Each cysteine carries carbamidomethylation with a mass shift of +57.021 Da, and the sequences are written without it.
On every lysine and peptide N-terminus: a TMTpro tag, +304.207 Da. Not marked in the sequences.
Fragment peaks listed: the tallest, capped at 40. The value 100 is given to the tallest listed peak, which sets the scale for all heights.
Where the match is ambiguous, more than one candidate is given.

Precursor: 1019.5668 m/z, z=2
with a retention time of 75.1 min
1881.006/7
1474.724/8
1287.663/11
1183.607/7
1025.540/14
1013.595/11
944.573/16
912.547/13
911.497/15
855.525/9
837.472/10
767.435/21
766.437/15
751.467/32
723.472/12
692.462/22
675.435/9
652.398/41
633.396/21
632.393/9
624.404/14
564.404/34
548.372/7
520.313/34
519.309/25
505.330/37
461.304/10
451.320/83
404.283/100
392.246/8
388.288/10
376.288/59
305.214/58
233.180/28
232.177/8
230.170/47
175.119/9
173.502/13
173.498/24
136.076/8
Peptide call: VTFVCNTGYQLK, almost certain
Modified residues: only the fixed ones; Chemical formula: C80[13C]14H150N18[15N]4O25S; Mass error: -1.2 ppm; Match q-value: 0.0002; Precursor neutral mass: 2037.119 Da; Stretches of unproven order: none
Annotated peaks:
451.320 → y1
564.404 → y2
692.462 → y3
855.525 → y4
912.547 → y5
1013.595 → y6
1287.663 → y8
404.283 → b1
505.330 → b2
652.398 → b3
751.467 → b4
911.497 → b5
1025.540 → b6
1183.607 → b8
1474.724 → b10
675.435 → y3-NH3
376.288 → a1
624.404 → a3
723.472 → a4
136.076 → imm. Y
305.214 → cleaved tag

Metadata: Material from Rattus norvegicus was analysed. The sample: material: whole brain. Digestion enzyme: trypsin. MS2 spectra: HCD, acquired on Orbitrap Fusion.